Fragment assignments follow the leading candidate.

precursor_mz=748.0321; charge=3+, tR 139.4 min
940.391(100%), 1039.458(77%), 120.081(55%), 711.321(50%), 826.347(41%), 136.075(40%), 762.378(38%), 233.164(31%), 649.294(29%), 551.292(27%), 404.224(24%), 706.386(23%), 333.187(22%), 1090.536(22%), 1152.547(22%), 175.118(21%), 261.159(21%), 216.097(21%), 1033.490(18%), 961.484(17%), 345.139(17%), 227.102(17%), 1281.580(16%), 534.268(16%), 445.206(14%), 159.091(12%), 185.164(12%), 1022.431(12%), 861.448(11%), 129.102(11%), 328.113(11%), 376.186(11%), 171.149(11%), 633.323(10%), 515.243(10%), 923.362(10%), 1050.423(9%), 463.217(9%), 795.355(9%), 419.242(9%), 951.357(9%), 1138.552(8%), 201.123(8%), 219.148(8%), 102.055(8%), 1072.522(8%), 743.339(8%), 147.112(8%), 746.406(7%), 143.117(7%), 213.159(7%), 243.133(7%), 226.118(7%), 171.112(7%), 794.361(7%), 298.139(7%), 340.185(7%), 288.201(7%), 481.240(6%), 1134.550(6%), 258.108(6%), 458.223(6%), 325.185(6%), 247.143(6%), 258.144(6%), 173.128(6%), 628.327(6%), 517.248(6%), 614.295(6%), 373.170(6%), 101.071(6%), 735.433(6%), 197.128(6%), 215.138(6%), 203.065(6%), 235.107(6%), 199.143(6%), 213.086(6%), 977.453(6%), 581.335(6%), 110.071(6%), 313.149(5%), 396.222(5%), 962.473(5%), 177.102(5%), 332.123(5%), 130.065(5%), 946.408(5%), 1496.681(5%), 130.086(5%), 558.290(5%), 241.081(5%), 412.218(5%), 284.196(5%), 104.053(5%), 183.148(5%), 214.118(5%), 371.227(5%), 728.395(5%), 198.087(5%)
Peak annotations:
175.118 y1
333.187 y3
940.391 y8
1039.458 y9
1152.547 y10
1281.580 y11
1496.681 y13
261.159 b2
376.186 b3
463.217 b4
633.323 b6
746.406 b7
1090.536 b10
923.362 y8-NH3
1022.431 y9-NH3
445.206 b4-H2O
558.290 b5-H2O
728.395 b7-H2O
1072.522 b10-H2O
233.164 a2
258.144 int. SIG
284.196 int. IGL
345.139 int. SQE
371.227 int. SIGL
373.170 int. DSIG
458.223 int. LSQE
101.071 immonium Q
102.055 immonium E
120.081 immonium F
Match: LFDSIGLSQEIVQDCFNGTR - very strong
Monoisotopic mass: 2241.0736 Da | Explained intensity: 42% | Bonds covered: 11 of 19 | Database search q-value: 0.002 | Observed mass: 2241.074 Da

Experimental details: Sample details: organism: microbial mat metagenome (Epsilon- and Gammaproteobacteria); material: filamentous microbial biofilm; setting: shallow-water marine gas vent, about 3 m depth; extract: total protein, Laemmli buffer and urea, in-gel trypsin digest; method: label-free nanoLC-MS/MS, C18, Q Exactive HF, data-dependent acquisition. Protease used: trypsin.